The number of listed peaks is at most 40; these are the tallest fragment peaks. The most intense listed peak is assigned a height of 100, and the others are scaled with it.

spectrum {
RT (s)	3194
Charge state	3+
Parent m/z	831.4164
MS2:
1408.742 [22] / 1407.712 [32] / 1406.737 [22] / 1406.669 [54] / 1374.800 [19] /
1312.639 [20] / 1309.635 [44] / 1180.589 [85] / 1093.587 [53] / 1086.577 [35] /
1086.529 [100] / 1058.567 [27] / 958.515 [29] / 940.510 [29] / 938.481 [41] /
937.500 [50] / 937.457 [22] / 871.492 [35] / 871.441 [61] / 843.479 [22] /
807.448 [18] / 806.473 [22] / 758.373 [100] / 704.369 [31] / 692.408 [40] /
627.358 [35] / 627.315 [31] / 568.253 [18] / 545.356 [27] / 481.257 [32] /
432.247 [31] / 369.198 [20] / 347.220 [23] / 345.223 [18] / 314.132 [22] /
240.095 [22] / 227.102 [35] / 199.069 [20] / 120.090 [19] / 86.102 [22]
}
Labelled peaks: {"y3 +VAR": 345.223, "y6 +FLS": 692.408, "y8 +MN": 937.500, "y10 +GV": 1093.587, "y12 +ES": 1309.635, "y13 +P": 1406.737, "b5": 627.358, "b6 +M": 758.373, "b8 +IS": 958.515, "b9 +Q": 1086.577, "b11 +PE": 1312.639, "y21-NH3²⁺": 1180.589, "b8-H2O": 940.510, "a9": 1058.567, "int. PE": 227.102}
Candidate peptides:
  DRLLEMISQPESGVMNFLSVAR (90%)
Calculated monoisotopic mass: 2491.2563 Da
Precursor error: -11.6 ppm
Share of listed intensity explained: 45%
Neutral mass: 2491.227 Da
Order not fixed by the main ion series: D1-E5, I7-S8, G13-V14, M15-N16, F17-S19, V20-R22

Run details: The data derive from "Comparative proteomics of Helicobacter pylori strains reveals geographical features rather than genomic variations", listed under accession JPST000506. Experimental condition: organism: Helicobacter pylori. The proteins were cleaved with trypsin.